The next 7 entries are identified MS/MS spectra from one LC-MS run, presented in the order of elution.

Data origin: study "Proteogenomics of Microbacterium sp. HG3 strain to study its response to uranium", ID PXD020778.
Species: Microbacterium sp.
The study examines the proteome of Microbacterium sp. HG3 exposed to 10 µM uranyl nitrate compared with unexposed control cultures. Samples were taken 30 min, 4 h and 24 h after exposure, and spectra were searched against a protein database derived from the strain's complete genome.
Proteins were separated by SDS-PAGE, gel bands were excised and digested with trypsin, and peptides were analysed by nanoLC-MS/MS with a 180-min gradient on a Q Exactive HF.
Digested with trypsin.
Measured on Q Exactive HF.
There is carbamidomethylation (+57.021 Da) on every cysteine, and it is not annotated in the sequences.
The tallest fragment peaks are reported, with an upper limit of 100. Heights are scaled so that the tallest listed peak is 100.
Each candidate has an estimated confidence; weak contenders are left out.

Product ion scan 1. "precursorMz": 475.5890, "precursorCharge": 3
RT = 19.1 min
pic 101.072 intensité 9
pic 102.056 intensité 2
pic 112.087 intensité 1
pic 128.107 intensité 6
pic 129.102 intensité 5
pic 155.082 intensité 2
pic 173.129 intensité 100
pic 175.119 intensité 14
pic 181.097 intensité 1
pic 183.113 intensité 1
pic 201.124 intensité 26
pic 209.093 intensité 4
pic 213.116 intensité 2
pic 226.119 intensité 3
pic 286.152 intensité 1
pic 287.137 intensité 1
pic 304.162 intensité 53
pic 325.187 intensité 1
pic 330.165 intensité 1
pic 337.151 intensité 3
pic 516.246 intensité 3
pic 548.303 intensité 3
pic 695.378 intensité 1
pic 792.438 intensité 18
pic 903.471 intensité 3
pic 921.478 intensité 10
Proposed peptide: TVEPGAVVRPDER
Probability correct: 90%
Error: +2.3 ppm; Matched intensity: 77%; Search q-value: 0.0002
Explained peaks: 175.119 y1 +R, 304.162 y2 +E, 516.246 y4 +PD, 548.303 y10(2+), 201.124 b2 +TV, 330.165 b3 +E, 286.152 y2-H2O, 287.137 y2-NH3, 183.113 b2-H2O, 173.129 a2, 155.082 internal-PG, 226.119 internal-PGA, 325.187 internal-PGAV, 102.056 immonium E, 112.087 immonium R-NH3

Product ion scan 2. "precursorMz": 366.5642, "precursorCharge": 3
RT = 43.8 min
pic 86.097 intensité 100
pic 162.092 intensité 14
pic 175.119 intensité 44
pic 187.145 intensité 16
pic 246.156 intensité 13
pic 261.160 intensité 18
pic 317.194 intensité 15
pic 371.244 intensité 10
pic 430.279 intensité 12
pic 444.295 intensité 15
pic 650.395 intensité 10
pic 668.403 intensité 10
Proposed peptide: TLRLPSLAAR
Probability correct: 99%
Error: -0.8 ppm; Matched intensity: 80%; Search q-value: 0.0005; Protein: Holo-ACP synthase (NMQ05_04875, A0ACD4B969); Residues: 36-45
Explained peaks: 175.119 y1 +R, 246.156 y2 +A, 317.194 y3 +A, 430.279 y4 +L, 371.244 b3 +TLR, 650.395 b6-H2O, 187.145 a2, 86.097 immonium L/I

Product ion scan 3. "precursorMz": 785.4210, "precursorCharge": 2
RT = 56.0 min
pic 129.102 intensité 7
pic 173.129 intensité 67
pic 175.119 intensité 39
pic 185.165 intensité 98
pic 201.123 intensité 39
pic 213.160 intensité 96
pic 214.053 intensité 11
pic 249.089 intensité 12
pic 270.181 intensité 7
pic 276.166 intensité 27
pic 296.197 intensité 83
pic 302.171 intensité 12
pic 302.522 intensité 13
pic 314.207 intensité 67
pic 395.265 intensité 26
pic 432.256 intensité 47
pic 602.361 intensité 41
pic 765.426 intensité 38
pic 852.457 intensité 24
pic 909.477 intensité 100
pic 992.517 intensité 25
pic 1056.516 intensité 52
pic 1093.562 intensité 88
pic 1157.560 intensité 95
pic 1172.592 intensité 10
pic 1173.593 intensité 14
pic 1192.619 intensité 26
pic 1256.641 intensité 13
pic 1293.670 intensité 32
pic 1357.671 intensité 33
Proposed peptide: LVTVTM(ox)GSYGIGVTR
Probability correct: 99%
Error: +2.7 ppm; Matched intensity: 91%; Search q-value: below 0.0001
Explained peaks: 175.119 y1 +R, 276.166 y2 +T, 432.256 y4 +GV, 602.361 y6 +GI, 765.426 y7 +Y, 852.457 y8 +S, 909.477 y9 +G, 1056.516 y10 +M(ox), 1157.560 y11 +T, 1256.641 y12 +V, 1357.671 y13 +T, 213.160 b2 +LV, 314.207 b3 +T, 992.517 y10-CH4SO, 1093.562 y11-CH4SO, 296.197 b3-H2O, 395.265 b4-H2O, 185.165 a2, 173.129 internal-VT-CO, 201.123 internal-VT, 249.089 internal-TM(ox), 270.181 internal-IGV, 302.171 internal-TVT

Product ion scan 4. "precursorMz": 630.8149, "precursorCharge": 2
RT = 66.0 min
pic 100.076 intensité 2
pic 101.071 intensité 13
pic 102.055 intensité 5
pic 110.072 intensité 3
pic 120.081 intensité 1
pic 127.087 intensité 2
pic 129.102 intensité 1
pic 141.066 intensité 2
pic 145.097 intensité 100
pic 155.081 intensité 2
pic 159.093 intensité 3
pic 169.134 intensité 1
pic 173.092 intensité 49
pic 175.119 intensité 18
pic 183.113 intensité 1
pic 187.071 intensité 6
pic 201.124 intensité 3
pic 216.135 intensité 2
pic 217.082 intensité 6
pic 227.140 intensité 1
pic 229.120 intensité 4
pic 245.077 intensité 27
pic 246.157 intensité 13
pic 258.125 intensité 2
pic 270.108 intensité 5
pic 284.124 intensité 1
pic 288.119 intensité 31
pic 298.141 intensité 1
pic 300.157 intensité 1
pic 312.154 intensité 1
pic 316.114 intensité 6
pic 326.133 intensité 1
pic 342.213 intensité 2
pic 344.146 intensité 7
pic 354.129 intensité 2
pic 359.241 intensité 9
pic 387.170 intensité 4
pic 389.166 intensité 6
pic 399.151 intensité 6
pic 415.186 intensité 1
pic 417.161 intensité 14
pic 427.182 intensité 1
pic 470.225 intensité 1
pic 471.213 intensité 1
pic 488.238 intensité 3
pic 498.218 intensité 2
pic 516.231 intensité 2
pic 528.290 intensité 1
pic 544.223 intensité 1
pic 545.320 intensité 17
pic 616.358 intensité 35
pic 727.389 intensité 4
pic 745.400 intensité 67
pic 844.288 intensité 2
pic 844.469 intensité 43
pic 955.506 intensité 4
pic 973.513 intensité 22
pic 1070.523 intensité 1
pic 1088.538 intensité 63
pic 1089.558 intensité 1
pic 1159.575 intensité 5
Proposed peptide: TADEVEAWIAR
Probability correct: 99%
Error: +0.5 ppm; Matched intensity: 93%; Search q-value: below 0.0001
Explained peaks: 175.119 y1 +R, 246.157 y2 +A, 359.241 y3 +I, 545.320 y4 +W, 616.358 y5 +A, 745.400 y6 +E, 844.469 y7 +V, 973.513 y8 +E, 1088.538 y9 +D, 1159.575 y10 +A, 173.092 b2 +TA, 288.119 b3 +D, 417.161 b4 +E, 516.231 b5 +V, 342.213 y3-NH3, 528.290 y4-NH3, 727.389 y6-H2O, 955.506 y8-H2O, 1070.523 y9-H2O, 155.081 b2-H2O, 270.108 b3-H2O, 399.151 b4-H2O, 498.218 b5-H2O, 145.097 a2, 389.166 a4, 488.238 a5, 187.071 internal-AD, 201.124 internal-EV-CO, 217.082 internal-DE-CO, 229.120 internal-EV, 245.077 internal-DE, 258.125 internal-AW, 300.157 internal-VEA, 316.114 internal-ADE, 326.133 internal-DEV-H2O, 344.146 internal-DEV, 387.170 internal-EAW, 415.186 internal-ADEV, 102.055 immonium E, 159.093 immonium W

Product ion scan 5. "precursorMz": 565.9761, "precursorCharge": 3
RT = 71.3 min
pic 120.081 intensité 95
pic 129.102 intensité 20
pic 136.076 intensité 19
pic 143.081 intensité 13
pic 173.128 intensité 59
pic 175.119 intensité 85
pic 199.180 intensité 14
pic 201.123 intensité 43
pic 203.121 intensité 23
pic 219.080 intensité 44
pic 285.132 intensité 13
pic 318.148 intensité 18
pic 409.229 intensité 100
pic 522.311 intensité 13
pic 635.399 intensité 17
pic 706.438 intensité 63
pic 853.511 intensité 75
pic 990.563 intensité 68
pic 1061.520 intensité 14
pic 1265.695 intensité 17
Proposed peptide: ISMVFQHFALLPHR
Probability correct: 99%
Error: -0.8 ppm; Matched intensity: 89%; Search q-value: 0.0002
Explained peaks: 175.119 y1 +R, 409.229 y3 +PH, 522.311 y4 +L, 635.399 y5 +L, 706.438 y6 +A, 853.511 y7 +F, 990.563 y8 +H, 1265.695 y10 +FQ, 201.123 b2 +IS, 1061.520 b9, 173.128 a2, 219.080 internal-SM, 285.132 internal-HF, 318.148 internal-SMV, 120.081 immonium F

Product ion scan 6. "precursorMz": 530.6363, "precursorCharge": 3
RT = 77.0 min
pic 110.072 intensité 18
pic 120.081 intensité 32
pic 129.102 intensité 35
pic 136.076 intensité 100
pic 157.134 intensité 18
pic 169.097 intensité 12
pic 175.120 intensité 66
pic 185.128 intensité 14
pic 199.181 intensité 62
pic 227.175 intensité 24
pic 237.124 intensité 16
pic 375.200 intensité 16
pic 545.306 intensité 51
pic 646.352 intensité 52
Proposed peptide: LLALTPATYTGIAER
Probability correct: 90%
Error: +2.9 ppm; Matched intensity: 80%; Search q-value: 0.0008
Explained peaks: 175.120 y1 +R, 375.200 y3 +AE, 545.306 y5 +GI, 646.352 y6 +T, 227.175 b2 +LL, 199.181 a2, 157.134 internal-LA-CO, 169.097 internal-PA, 185.128 internal-LA, 136.076 immonium Y

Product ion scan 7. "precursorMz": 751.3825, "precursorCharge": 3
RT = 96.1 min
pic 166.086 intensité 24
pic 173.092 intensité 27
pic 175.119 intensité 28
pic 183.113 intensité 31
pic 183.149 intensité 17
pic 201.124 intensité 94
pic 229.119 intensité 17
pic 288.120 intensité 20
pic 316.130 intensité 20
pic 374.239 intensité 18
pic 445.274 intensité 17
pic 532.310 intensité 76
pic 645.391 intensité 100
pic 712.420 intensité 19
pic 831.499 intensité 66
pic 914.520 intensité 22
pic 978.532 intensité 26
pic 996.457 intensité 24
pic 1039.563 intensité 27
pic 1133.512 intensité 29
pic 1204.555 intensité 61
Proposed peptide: EVGDTTTLADTAVM(ox)SVISAQVK
Probability correct: 90%
Error: +0.1 ppm; Matched intensity: 60%; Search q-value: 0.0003
Explained peaks: 374.239 y3 +QVK, 445.274 y4 +A, 532.310 y5 +S, 645.391 y6 +I, 831.499 y8 +SV, 978.532 y9 +M(ox), 229.119 b2 +EV, 201.124 a2, 173.092 internal-TA, 288.120 internal-ADT